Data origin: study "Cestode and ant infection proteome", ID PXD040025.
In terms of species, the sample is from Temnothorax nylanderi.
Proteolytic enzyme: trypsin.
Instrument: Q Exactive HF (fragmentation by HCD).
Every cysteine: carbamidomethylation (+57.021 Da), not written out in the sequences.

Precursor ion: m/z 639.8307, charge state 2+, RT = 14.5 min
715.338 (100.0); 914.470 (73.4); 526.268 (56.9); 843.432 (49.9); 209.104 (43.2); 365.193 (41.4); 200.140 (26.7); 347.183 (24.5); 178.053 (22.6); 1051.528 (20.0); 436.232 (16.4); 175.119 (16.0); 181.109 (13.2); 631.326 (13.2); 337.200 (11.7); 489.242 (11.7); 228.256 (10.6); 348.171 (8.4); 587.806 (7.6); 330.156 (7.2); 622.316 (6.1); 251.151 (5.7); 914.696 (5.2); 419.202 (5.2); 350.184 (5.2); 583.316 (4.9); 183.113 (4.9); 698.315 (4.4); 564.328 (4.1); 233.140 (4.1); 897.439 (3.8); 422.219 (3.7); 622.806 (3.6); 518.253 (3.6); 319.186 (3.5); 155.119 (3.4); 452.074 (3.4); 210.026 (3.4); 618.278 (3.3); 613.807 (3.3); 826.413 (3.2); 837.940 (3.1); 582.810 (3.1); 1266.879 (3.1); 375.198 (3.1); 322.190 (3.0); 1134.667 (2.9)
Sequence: NLHAKPENAER
Confidence: confident
Other possibilities: -
Modifications: none; Calculated mass: 1277.6476 Da; Share of listed intensity explained: 82%; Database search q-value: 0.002; Source protein: Pheromone-binding protein Gp-9 (DBV15_09922, A0A4V3S9U5); Order taken from the database: A9-E10
Assigned peaks:
y1	175.119
internal-HA-CO	181.109
a2	200.140
internal-HA	209.104
internal-LH	251.151
b6-H2O(2+)	322.190
a3	337.200
b3-H2O	347.183
b3-NH3	348.171
b3	365.193
y3	375.198
b4-NH3	419.202
y7(2+)	422.219
b4	436.232
y4	489.242
y9(2+)	526.268
b5	564.328
y10(2+)	582.810
y5	618.278
y6-NH3	698.315
y6	715.338
y7-NH3	826.413
y7	843.432
y8-NH3	897.439
y8	914.470
y9	1051.528